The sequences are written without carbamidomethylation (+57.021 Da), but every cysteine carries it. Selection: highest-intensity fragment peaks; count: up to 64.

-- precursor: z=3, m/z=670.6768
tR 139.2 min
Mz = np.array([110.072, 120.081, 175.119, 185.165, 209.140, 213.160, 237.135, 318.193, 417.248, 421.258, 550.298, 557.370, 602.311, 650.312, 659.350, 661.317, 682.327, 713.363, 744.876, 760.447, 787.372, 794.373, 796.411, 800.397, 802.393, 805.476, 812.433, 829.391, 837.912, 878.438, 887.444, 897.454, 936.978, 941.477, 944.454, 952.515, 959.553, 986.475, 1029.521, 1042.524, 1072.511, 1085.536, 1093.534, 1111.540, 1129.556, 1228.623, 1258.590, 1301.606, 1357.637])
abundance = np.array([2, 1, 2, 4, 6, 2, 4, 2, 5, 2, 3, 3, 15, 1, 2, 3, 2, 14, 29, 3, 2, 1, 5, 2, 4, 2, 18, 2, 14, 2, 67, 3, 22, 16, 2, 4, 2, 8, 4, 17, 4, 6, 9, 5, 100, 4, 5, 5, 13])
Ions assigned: 110.072 -> imm(H), 175.119 -> y1, 209.140 -> a2, 237.135 -> b2, 318.193 -> b3-18, 417.248 -> y3, 602.311 -> y9^2, 661.317 -> y5, 744.876 -> y12^2, 800.397 -> y6-17, 802.393 -> y13^2, 829.391 -> y14-17^2, 837.912 -> y14^2, 878.438 -> y15-18^2, 887.444 -> y15^2, 936.978 -> y16^2, 986.475 -> y7-17, 1085.536 -> y8-17, 1301.606 -> y10-17
Rank 1: HVVAN(deam)GLDTVWREDLER - 0.99
Modified residues: deamidation on N5; Molecular formula: C87H136N26O29; Share of listed intensity explained: 44%; Protein match: 40S ribosomal protein S18, putative (BN1205_065930, B9PMB3); Position in protein: 99-115; Neutral mass: 2009.009 Da; Order not shown by the fragments: G6-D8, T9-R12, E13-D14, L15-E16

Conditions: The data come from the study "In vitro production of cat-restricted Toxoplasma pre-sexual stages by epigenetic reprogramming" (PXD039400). Organisms in this study: Homo sapiens and Toxoplasma gondii RH. The sample: strain: RH AP2XII-1 mAID / AP2XI-2 mAID; material: infected human foreskin fibroblast cells; genotype: AP2XII-1 and AP2XI-2 conditional double knockdown (auxin-inducible degron); treatment: indole-3-acetic acid (AP2 depletion); time: 48 h; medium: DMEM with 10% fetal bovine serum. Protein cleavage by trypsin. Acquisition instrument: Q Exactive HF.